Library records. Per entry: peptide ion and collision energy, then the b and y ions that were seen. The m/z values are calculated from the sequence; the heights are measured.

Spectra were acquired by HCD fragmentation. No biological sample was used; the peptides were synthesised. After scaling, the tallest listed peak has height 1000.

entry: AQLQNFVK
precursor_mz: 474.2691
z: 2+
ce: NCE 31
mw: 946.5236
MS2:
    147.113 447 y1
    200.103 945 b2
    246.181 134 y2
    254.150 6 y4 2+
    313.187 68 b3
    318.179 14 y5 2+
    374.721 22 y6 2+
    393.250 122 y3
    438.751 6 y7 2+
    441.246 13 b4
    507.293 244 y4
    635.351 279 y5
    702.357 14 b6
    748.435 1000 y6
    801.425 13 b7
    876.494 12 y7
//

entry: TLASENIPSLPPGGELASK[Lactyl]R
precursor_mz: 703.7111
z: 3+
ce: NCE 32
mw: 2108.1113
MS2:
    175.119 265 y1
    215.139 188 b2
    267.156 8 y4 2+
    286.176 6 b3
    373.208 48 b4
    375.235 47 y2
    445.241 50 y8 2+
    462.267 40 y3
    493.767 188 y9 2+
    502.251 52 b5
    533.304 82 y4
    542.293 1000 y10 2+
    598.835 27 y11 2+
    616.294 84 b6
    642.351 25 y12 2+
    646.388 33 y5
    690.878 52 y13 2+
    729.378 117 b7
    775.431 4 y6
    826.430 3 b8
    832.452 70 y7
    889.474 73 y8
    912.479 17 y17 2+
    986.527 270 y9
    1026.547 61 b10
    1083.579 197 y10
    1123.599 7 b11
    1196.663 11 y11
    1380.748 18 y13
    1463.738 4 b15
//

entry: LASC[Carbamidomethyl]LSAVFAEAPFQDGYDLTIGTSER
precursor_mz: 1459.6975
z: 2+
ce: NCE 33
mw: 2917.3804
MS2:
    175.119 952 y1
    185.128 226 b2
    549.263 720 y5
    763.394 299 y7
    876.479 733 y8
    1211.590 1000 y11
    1698.797 404 y15
    1769.834 417 y16
//